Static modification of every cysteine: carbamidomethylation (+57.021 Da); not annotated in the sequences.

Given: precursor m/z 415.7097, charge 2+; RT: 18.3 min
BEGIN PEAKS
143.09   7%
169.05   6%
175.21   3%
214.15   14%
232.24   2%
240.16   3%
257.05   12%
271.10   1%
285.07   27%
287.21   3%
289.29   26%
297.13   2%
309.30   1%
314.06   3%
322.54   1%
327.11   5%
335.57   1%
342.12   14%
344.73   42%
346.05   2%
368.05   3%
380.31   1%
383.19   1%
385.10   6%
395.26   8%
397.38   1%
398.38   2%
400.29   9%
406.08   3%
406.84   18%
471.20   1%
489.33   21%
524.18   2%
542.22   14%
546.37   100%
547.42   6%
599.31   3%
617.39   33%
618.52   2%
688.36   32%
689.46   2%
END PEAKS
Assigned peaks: 143.09 is b2; 175.21 is y1; 214.15 is b3; 232.24 is y2; 257.05 is a4; 285.07 is b4; 289.29 is y3; 342.12 is b5; 344.73 is y8^2; 395.26 is b6-H2O; 400.29 is y4-H2O; 406.84 is parent-H2O^2; 489.33 is y5; 524.18 is b7-H2O; 542.22 is b7; 546.37 is y6; 547.42 is y6 iso1; 617.39 is y7; 618.52 is y7 iso1; 688.36 is y8; 689.46 is y8 iso1
Peptide call: AAAAGAEGGR
Est. probability: 99%
Close rivals: none found
Calculated mass: 829.4042 Da; Precursor mass error: +0.7 ppm; Explained intensity: 89%; Protein match: Major ampullate spidroin 3B variant 1 (MaSp3B1, A0A8X6QY90); Location: 206-215; Observed mass: 829.405 Da; Peptide ends: one end was not made by the enzyme; Order taken from the database: A6-E7

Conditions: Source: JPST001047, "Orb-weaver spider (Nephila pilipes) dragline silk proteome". Taxonomy: Nephila pilipes. Proteomic characterisation of dragline silk from the orb-weaver spider Nephila pilipes. Three silk samples were each analysed in three repeated injections; there are no experimental groups. Proteins were digested with trypsin. Data were collected on LTQ Orbitrap. Fragment m/z values are accurate only to about 0.5.